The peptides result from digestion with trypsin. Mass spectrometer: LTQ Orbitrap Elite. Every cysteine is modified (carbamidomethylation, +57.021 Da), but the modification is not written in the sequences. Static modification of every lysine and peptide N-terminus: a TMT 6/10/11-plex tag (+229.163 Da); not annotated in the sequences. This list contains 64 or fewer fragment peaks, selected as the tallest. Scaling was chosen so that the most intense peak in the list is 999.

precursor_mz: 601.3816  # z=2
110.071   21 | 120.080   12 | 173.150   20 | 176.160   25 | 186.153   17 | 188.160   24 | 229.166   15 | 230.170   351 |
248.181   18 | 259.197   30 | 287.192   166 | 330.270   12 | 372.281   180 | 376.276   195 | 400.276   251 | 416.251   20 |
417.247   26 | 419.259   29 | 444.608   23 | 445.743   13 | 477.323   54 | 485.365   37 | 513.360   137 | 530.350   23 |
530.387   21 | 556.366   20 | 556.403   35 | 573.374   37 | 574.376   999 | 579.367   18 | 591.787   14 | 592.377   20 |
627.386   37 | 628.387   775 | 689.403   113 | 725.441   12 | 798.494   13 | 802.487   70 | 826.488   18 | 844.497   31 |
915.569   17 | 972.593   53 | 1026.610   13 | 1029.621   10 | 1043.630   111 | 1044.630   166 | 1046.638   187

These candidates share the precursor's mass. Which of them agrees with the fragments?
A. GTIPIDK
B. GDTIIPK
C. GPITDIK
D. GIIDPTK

It is D, GIIDPTK. Matched b and y ions per candidate: 4 for A, 4 for B, 4 for C and 12 for D.

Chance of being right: 99%
Fragment annotation:
mz,ion
230.170,tag ion
259.197,a1
287.192,b1
372.281,a2
376.276,y1
400.276,b2
477.323,y2
485.365,a3
513.360,b3
556.366,y3-H2O
574.376,y3
592.377,precursor-H2O++
628.387,b4
689.403,y4
725.441,b5
798.494,a6
802.487,y5
826.488,b6
915.569,y6